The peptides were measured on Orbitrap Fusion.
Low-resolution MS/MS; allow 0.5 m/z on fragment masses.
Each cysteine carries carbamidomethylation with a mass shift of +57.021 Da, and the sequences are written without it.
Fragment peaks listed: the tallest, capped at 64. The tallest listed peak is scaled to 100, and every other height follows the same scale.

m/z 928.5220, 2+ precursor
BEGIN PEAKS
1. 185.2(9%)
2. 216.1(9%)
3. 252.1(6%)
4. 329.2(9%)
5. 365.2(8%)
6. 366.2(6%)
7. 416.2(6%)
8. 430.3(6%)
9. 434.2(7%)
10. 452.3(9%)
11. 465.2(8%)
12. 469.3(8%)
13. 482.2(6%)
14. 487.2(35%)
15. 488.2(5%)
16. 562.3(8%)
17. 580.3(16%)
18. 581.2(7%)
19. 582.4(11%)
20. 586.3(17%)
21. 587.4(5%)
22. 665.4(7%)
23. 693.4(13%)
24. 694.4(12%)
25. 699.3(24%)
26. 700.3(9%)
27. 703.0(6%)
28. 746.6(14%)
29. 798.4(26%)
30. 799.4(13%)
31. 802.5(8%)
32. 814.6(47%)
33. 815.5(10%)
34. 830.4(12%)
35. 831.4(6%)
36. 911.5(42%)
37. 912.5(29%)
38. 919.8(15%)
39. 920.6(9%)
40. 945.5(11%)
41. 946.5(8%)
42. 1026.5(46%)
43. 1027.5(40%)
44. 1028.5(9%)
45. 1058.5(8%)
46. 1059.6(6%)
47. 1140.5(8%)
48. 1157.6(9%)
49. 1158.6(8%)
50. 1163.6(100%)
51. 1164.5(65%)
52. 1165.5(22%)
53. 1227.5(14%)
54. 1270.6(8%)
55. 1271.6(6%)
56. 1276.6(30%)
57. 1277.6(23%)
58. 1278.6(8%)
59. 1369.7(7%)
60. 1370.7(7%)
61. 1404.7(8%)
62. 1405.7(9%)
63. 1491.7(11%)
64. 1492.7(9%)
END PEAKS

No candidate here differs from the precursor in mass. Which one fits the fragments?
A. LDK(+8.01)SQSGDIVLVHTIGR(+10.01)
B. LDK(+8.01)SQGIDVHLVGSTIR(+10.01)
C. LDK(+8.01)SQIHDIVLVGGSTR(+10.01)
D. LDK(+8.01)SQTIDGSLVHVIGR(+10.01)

Candidate C: LDK(+8.01)SQIHDIVLVGGSTR(+10.01). Number of matched b and y ions: 12 for A, 11 for B, 26 for C and 10 for D.

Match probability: 99%
Interpreted peaks: y1 = 185.2; b3 = 365.2; y4 = 430.3; b4-H2O = 434.2; b4 = 452.3; y5-H2O = 469.3; y5 = 487.2; y5 iso1 = 488.2; b5-H2O = 562.3; b5 = 580.3; b5 iso1 = 581.2; y11²⁺ = 582.4; y6 = 586.3; y6 iso1 = 587.4; a6 = 665.4; b6 = 693.4; y7 = 699.3; y7 iso1 = 700.3; y13²⁺ = 703.0; y14²⁺ = 746.6; y8 = 798.4; y8 iso1 = 799.4; a7 = 802.5; y15²⁺ = 814.6; b7 = 830.4; b7 iso1 = 831.4; y9 = 911.5; y9 iso1 = 912.5; parent-H2O²⁺ = 919.8; b8 = 945.5; b8 iso1 = 946.5; y10 = 1026.5; b9 = 1058.5; b9 iso1 = 1059.6; b10-NH3 = 1140.5; b10 = 1157.6; b10 iso1 = 1158.6; y11 = 1163.6; y11 iso1 = 1164.5; b11 = 1270.6; b11 iso1 = 1271.6; y12 = 1276.6; y12 iso1 = 1277.6; b12 = 1369.7; b12 iso1 = 1370.7; y13 = 1404.7; y14 = 1491.7; y14 iso1 = 1492.7